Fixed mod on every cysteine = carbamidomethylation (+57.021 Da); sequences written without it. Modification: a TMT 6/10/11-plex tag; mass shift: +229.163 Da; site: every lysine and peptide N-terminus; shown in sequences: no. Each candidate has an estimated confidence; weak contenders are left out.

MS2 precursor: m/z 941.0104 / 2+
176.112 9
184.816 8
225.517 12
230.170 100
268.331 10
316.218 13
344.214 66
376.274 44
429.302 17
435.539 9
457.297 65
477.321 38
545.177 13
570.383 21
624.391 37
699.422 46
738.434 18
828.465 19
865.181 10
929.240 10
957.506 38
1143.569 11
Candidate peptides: {"NLLEEEWNFTK": 0.99}
Chemical formula: C81[13C]8H135N17[15N]2O25 | Precursor mass error: -1.2 ppm | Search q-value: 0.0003 | Organism: Homo sapiens
Peak identities: [(230.170, "intact tag"), (316.218, "a1"), (344.214, "b1"), (376.274, "y1"), (429.302, "a2"), (457.297, "b2"), (477.321, "y2"), (570.383, "b3"), (624.391, "y3"), (699.422, "b4"), (738.434, "y4"), (828.465, "b5"), (957.506, "b6")]

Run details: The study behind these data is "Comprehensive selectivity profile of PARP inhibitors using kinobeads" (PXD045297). Source organism: Homo sapiens. The sample: material: lysate mix of HEK293, K-562, HepG2 cells and placenta; method: kinobeads pull-down, TMT labelled. The digestion used trypsin.